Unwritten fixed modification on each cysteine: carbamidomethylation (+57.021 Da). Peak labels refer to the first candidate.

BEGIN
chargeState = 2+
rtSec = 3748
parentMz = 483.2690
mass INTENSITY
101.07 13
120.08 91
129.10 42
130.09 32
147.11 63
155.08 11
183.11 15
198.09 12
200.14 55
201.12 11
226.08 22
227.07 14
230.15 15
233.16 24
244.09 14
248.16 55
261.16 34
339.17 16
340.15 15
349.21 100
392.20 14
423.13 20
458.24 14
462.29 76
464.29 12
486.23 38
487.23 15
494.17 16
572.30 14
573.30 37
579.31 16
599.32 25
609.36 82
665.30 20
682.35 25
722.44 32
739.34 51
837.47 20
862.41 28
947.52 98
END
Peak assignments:
mz,ion
147.11,y1 +K
248.16,y2 +T
349.21,y3 +T
462.29,y4 +I
609.36,y5 +F
722.44,y6 +I
837.47,y7 +D
244.09,b2 +QD
129.10,y1-18
130.09,y1-17
230.15,y2-18
226.08,b2-18
227.07,b2-17
339.17,b3-18
340.15,b3-17
486.23,b4-18
599.32,b5-18
101.07,a1
233.16,internal IF-28
261.16,internal IF
120.08,imm(F)
Top candidate: QDIFITTK 0.99
Chemical formula: C44H72N10O14 | Error: +0.5 ppm | Intensity explained: 63% | Bond coverage: 7 of 7 | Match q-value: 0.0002 | Measured neutral mass: 964.523 Da

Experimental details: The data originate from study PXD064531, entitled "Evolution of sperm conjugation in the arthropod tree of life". Recorded for this sample: organism: Cuerna striata; material: spermatostyles (pooled from several males); extract: SDS-PAGE gel slice, in-gel tryptic digest; fraction: gel slice 3. The sample was digested using trypsin. The instrument was Orbitrap Fusion Lumos.